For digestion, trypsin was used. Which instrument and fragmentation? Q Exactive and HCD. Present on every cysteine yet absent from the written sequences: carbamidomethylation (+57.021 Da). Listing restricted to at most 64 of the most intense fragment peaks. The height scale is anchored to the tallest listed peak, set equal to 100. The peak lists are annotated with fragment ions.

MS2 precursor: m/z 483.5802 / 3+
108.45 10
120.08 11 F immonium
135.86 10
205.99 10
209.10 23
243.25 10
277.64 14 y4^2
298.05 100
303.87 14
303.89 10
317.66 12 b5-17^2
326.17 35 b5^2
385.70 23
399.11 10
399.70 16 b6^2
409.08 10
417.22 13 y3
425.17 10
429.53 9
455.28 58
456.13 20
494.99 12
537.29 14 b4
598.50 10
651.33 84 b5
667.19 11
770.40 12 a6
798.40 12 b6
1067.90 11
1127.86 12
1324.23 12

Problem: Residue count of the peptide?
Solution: It contains 11 residues.

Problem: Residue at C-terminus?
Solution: Residue: arginine (R).

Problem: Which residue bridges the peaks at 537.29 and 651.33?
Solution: The two peaks differ by 114.04; this matches asparagine (N), residue mass 114.04.

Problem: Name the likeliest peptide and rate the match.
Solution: RKHDNFPHNQR (prob. 0.99)

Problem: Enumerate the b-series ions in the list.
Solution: b4, b5 and b6.

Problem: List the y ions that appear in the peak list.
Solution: y3 and y4.